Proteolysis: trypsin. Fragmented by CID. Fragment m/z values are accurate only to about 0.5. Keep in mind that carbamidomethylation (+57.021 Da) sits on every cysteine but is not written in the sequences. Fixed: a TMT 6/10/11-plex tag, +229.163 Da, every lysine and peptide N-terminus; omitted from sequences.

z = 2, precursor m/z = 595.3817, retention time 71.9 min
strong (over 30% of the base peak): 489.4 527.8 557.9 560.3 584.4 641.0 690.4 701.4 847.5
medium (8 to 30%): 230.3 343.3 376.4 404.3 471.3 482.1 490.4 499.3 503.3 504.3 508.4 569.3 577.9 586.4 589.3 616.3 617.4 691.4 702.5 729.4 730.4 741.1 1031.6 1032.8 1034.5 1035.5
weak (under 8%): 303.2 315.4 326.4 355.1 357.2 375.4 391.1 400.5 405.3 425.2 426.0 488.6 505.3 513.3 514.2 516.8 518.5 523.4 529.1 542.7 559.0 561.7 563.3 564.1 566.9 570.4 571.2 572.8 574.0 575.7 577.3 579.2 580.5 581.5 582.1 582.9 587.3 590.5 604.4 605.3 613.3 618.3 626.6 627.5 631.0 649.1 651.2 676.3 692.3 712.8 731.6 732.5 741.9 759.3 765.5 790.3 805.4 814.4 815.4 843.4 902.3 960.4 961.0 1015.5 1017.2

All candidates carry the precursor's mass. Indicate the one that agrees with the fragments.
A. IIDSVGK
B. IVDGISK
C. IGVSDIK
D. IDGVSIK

C

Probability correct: 99%
Identified fragments:
* 376.4 = y1
* 489.4 = y2
* 604.4 = y3
* 691.4 = y4
* 847.5 = y6
* 343.3 = b1
* 499.3 = b3
* 701.4 = b5
* 814.4 = b6
* 315.4 = a1
* 471.3 = a3 or y2-H2O
* 490.4 = y2 13C
* 605.3 = y3 13C
* 692.3 = y4 13C
* 702.5 = b5 13C
* 815.4 = b6 13C